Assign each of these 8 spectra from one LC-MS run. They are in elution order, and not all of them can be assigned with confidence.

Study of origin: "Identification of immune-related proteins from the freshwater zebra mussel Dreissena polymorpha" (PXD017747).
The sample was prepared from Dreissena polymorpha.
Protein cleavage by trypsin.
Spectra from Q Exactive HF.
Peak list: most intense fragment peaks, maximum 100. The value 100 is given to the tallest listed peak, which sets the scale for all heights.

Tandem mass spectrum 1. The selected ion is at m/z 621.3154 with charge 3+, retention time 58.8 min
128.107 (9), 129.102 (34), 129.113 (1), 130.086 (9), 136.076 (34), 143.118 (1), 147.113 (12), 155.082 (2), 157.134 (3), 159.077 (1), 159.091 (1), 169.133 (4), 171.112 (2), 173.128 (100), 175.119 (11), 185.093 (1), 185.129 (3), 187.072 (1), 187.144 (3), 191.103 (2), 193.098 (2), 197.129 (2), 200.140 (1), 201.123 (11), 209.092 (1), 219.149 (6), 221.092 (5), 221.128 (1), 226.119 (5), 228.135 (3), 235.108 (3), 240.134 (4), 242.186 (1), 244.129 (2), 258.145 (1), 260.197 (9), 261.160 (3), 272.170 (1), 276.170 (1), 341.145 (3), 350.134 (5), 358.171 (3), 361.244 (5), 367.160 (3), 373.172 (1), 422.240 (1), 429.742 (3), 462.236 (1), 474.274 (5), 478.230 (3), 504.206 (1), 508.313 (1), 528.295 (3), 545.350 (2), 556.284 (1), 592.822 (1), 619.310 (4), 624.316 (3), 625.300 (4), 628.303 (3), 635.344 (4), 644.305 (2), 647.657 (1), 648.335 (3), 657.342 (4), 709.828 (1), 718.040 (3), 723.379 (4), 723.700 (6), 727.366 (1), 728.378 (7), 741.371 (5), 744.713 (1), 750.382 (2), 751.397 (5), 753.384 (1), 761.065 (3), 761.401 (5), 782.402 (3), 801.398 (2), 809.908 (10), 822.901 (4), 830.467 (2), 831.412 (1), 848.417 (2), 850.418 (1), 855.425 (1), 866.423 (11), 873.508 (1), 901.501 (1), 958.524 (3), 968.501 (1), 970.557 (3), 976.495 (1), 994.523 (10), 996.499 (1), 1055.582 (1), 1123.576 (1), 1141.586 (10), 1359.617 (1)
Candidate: (carb)-SIYGEKFKDENFTLK (0.90)
Elemental formula: C85H128N20O27; Measured neutral mass: 1860.924 Da
What each peak is:
  136.076 immonium Y
  129.102 y(1)-H2O
  147.113 y(1)
  866.423 y(7)
  994.523 y(8)
  809.908 y(13)^2+
  1141.586 y(9)
  130.086 y(1)-NH3
  260.197 y(2)
  728.378 y(12)^2+
  350.134 int. YGE
  226.119 b(2)-H2O
  361.244 y(3)
  751.397 y(6)
  635.344 y(10)^2+
  478.230 int. YGEK
  848.417 y(7)-H2O
  244.129 b(2)
  801.398 y(13)-NH3^2+
  373.172 int. KDE
  1123.576 y(9)-H2O
  242.186 y(2)-H2O
  508.313 y(4)
  462.236 int. GEKF

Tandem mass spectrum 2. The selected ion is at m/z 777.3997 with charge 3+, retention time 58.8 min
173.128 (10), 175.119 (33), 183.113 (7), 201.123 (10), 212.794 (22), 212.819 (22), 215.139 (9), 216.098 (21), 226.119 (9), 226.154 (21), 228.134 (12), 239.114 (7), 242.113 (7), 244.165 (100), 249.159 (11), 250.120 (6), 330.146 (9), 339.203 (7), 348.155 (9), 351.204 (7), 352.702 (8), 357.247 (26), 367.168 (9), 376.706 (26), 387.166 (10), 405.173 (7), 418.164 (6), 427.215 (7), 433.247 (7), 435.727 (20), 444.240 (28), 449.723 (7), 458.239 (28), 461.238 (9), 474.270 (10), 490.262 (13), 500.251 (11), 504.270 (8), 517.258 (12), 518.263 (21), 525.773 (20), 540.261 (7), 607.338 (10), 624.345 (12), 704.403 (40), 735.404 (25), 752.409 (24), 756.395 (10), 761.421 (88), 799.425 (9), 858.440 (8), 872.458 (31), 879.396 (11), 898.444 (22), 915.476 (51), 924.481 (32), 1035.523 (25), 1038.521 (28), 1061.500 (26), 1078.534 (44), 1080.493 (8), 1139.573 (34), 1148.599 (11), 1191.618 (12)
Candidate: K(carb)TITHQYYITNYGPSYLPK (0.70); else (carb)-KTITHQYYITNYGPSYLPK (0.15)
Species: Dreissena polymorpha; Measured neutral mass: 2329.177 Da
What each peak is for the leading candidate:
  244.165 y(2)
  761.421 y(7)
  915.476 b(7)
  1078.534 b(8)
  704.403 y(6)
  1139.573 y(10)
  924.481 y(8)
  1038.521 y(9)
  458.239 b(7)^2+
  376.706 b(6)^2+
  1061.500 b(8)-NH3
  357.247 y(3)
  752.409 b(6)
  898.444 b(7)-NH3
  216.098 int. TN
  226.154 y(2)-H2O
  624.345 b(5)
  1191.618 b(9)
  607.338 y(5)
  330.146 int. PSY-H2O
  461.238 int. PSYL
  348.155 int. PSY
  215.139 int. TI
  352.702 y(6)^2+
  242.113 int. GPS
  405.173 int. YGPS
  239.114 int. TH
  449.723 b(7)-NH3^2+

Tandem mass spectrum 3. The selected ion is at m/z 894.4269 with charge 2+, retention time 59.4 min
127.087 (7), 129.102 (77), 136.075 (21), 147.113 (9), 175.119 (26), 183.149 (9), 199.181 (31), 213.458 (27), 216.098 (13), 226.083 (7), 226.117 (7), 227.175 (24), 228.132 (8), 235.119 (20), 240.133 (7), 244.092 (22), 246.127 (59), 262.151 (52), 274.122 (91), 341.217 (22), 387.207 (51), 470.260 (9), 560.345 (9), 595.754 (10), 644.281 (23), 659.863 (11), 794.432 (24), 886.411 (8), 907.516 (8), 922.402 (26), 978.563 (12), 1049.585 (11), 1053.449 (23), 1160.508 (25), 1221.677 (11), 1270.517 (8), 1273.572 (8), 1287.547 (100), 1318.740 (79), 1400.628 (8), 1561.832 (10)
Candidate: C(cam)IILPHMGSNTWDSR picked at isotope +1 (0.99)
Elemental formula: C76H119N23O23S2; Species: Dreissena polymorpha; Measured neutral mass: 1786.839 Da (M+1 peak)
What each peak is:
  1287.547 y(11)
  274.122 b(2)
  246.127 a(2)
  262.151 y(2)
  387.207 b(3)
  199.181 int. II-CO
  175.119 y(1)
  922.402 y(8)
  227.175 int. II
  1053.449 y(9)
  644.281 y(11)^2+
  235.119 int. PH
  216.098 int. NT
  595.754 y(10)^2+
  1270.517 y(11)-NH3
  1400.628 y(12)

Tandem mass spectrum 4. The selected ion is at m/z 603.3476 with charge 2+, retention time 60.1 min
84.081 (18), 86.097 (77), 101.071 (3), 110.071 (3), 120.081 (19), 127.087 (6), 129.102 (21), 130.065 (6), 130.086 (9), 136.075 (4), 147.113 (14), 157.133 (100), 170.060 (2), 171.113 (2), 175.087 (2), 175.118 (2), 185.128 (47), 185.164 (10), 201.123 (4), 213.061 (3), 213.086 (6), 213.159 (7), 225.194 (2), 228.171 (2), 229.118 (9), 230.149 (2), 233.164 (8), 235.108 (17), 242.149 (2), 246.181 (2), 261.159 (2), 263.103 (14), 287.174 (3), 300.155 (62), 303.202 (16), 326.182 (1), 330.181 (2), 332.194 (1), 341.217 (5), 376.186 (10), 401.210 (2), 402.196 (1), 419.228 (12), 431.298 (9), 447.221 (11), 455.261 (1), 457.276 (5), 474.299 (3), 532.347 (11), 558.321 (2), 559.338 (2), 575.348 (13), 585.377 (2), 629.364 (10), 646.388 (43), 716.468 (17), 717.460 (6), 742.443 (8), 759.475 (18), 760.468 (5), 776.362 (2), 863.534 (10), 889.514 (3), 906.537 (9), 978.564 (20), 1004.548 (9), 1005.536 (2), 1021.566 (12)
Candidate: ALDFIATK(carb)GVK (0.90)
Elemental formula: C55H92N14O16; Species: Dreissena polymorpha; Measured neutral mass: 1204.681 Da
What each peak is:
  157.133 a(2)
  86.097 immonium L/I
  300.155 b(3)
  185.128 b(2)
  646.388 y(6)
  129.102 y(1)-H2O
  120.081 immonium F
  84.081 immonium K-NH3
  759.475 y(7)
  235.108 int. DF-CO
  303.202 y(3)
  147.113 y(1)
  263.103 int. DF
  575.348 y(5)
  419.228 a(4)
  1021.566 y(9)
  447.221 b(4)
  376.186 int. LDF
  629.364 y(6)-NH3
  906.537 y(8)
  229.118 int. LD
  1004.548 y(9)-NH3
  130.086 y(1)-NH3
  233.164 int. FI-CO
  742.443 y(7)-NH3
  457.276 y(4)-NH3
  201.123 int. LD-CO
  474.299 y(4)
  889.514 y(8)-NH3
  558.321 y(5)-NH3
  228.171 y(2)-H2O
  246.181 y(2)
  261.159 int. FI
  401.210 int. ATK(carb)G
  332.194 int. FIA

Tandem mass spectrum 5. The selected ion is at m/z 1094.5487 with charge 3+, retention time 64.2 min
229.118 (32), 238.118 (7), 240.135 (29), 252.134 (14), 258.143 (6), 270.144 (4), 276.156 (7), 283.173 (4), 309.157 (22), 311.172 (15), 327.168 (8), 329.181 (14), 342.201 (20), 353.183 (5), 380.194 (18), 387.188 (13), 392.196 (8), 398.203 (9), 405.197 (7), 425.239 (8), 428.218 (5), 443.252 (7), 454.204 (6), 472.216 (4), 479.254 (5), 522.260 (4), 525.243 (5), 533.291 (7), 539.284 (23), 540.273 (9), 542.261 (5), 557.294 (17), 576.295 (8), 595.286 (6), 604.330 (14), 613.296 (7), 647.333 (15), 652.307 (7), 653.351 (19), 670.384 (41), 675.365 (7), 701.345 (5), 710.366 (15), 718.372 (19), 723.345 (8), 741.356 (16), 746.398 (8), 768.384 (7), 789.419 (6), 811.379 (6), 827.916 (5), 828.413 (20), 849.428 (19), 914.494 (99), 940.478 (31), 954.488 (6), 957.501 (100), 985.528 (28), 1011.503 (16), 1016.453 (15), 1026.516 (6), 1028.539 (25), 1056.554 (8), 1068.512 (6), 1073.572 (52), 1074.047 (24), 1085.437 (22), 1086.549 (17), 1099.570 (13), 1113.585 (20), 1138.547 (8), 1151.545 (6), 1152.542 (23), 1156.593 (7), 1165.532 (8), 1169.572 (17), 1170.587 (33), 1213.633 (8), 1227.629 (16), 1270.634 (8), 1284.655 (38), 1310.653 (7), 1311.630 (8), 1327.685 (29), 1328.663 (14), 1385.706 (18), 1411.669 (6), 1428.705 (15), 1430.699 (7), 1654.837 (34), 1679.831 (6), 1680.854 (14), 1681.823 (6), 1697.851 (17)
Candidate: DLITNIGSSAGSAPAASAPTATGGGGAAPAAAAK(carb)EEK (0.85)
Elemental formula: C136H225N41O53; Species: Dreissena polymorpha; Measured neutral mass: 3280.624 Da
What each peak is:
  957.501 y(9)
  670.384 b(6)
  1284.655 b(14)
  1170.587 b(13)-NH3
  229.118 b(2)
  940.478 y(9)-NH3
  240.135 int. APA
  1327.685 y(15)
  1028.539 y(10)
  539.284 b(5)-H2O
  342.201 b(3)
  849.428 y(19)^2+
  653.351 b(6)-NH3
  718.372 y(6)
  1169.572 b(13)-H2O
  1697.851 y(19)
  557.294 b(5)
  1011.503 b(11)-H2O
  647.333 y(5)
  1428.705 y(16)
  311.172 int. APAA
  710.366 b(7)-NH3
  252.134 int. APT-H2O
  329.181 int. ITN
  387.188 y(3)-H2O
  1099.570 y(11)
  398.203 int. PAASA
  540.273 b(5)-NH3
  1270.634 y(14)
  425.239 b(4)-H2O
  1213.633 y(13)
  327.168 int. SAPA
  576.295 y(4)
  405.197 y(3)
  1310.653 y(15)-NH3
  1156.593 y(12)
  1430.699 b(34)-NH3^2+
  443.252 b(4)
  276.156 y(2)
  789.419 y(7)
  1411.669 y(16)-NH3
  1681.823 b(19)
  258.143 y(2)-H2O
  1679.831 y(19)-H2O
  954.488 b(10)-H2O
  479.254 y(9)^2+
  701.345 y(6)-NH3
  270.144 int. APT

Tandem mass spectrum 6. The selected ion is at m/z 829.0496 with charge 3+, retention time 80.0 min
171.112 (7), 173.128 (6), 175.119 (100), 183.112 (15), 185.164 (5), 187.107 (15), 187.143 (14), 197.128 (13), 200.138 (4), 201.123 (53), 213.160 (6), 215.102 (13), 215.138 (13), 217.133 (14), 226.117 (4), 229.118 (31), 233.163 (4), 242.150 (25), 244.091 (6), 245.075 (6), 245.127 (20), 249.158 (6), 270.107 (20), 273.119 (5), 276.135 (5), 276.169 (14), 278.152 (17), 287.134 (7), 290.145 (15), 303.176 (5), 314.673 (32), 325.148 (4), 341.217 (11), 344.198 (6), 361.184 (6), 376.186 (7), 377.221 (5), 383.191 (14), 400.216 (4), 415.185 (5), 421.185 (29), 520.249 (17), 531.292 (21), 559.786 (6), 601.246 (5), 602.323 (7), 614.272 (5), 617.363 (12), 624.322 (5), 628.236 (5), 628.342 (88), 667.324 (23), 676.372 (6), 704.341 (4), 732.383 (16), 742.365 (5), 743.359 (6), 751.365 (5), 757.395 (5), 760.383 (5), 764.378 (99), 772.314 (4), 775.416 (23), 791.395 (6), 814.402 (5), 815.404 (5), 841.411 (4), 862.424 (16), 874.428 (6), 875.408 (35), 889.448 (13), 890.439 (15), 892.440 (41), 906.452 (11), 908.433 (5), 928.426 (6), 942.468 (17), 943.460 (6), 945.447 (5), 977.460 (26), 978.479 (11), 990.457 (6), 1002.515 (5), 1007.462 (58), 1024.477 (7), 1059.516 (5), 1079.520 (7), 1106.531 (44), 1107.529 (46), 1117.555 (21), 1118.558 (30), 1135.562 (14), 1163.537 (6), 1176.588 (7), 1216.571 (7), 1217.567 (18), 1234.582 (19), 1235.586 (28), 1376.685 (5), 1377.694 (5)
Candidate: VLQLTTYDEEEWDADDLAVMK picked at isotope +1 (0.80); else VLQ(deam)LTTYDEEEWDADDLAVMK (0.10)
Species: Dreissena polymorpha; Measured neutral mass: 2484.127 Da (M+1 peak)
What each peak is for the leading candidate:
  977.460 y(9)
  278.152 y(2)
  862.424 y(8)
  341.217 b(3)
  676.372 y(6)
  1163.537 y(10)
  213.160 b(2)
  791.395 y(7)
  377.221 y(3)
  185.164 a(2)

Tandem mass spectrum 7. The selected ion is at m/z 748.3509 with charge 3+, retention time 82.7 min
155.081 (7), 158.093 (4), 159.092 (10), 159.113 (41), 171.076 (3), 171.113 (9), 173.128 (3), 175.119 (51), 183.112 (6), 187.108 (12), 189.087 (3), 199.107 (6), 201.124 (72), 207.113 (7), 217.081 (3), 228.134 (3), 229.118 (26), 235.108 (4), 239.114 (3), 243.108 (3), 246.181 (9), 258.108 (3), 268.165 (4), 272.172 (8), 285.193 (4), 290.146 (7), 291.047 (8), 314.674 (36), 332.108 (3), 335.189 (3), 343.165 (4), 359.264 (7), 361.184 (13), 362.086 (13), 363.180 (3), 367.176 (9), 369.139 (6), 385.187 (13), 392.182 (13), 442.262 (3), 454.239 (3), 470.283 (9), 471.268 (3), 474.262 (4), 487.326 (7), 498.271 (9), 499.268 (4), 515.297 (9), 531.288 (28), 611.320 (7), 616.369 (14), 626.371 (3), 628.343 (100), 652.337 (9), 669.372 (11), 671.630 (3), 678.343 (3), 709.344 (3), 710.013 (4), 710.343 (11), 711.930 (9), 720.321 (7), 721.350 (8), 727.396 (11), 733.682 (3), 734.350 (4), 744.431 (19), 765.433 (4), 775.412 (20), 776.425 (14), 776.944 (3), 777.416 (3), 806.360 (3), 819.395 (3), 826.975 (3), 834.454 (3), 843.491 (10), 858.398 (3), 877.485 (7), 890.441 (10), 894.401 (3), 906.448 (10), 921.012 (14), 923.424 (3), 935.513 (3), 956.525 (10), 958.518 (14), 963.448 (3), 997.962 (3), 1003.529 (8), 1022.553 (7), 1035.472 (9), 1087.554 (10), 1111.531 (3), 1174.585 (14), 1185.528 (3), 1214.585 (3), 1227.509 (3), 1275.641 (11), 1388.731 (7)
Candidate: DLWSN(deam)VVMSGGSTMFPGIADR picked at isotope +2 (0.85)
Elemental formula: C97H149N25O32S2; Species: Dreissena polymorpha; Measured neutral mass: 2242.031 Da (M+2 peak)
What each peak is:
  628.343 y(6)
  201.124 a(2)
  175.119 y(1)
  314.674 y(6)^2+
  531.288 y(5)
  229.118 b(2)
  775.412 y(7)
  361.184 y(3)
  906.448 y(8)
  159.092 immonium W
  611.320 y(6)-NH3
  290.146 y(2)
  474.262 y(4)
  268.165 int. PGI
  158.093 y(1)-NH3
  709.344 y(20)^3+
  997.962 y(19)-H2O^2+

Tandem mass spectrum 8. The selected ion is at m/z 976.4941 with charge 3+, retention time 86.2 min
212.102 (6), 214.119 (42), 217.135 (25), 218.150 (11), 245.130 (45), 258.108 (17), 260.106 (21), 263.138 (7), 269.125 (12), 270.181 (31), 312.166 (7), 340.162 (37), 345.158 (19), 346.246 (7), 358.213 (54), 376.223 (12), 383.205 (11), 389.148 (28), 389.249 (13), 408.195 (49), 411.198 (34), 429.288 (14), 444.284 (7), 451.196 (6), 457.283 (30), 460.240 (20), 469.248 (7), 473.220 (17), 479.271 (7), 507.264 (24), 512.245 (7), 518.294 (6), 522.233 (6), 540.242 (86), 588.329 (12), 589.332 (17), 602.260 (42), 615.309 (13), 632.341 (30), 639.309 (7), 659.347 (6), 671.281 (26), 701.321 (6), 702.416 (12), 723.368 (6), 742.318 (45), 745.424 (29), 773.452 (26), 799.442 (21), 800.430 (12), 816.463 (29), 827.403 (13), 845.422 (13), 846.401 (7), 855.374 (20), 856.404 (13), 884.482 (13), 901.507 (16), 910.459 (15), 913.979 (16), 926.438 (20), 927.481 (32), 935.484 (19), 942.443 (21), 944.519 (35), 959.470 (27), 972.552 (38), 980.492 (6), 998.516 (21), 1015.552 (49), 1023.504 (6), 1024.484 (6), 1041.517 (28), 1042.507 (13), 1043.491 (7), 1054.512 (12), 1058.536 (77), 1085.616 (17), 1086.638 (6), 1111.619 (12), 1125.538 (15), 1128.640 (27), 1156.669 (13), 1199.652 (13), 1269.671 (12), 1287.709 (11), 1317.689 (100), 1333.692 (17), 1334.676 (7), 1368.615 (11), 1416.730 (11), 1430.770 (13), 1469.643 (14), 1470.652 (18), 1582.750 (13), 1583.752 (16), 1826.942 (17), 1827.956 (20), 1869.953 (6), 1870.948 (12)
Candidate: not identified
Measured neutral mass: 2926.460 Da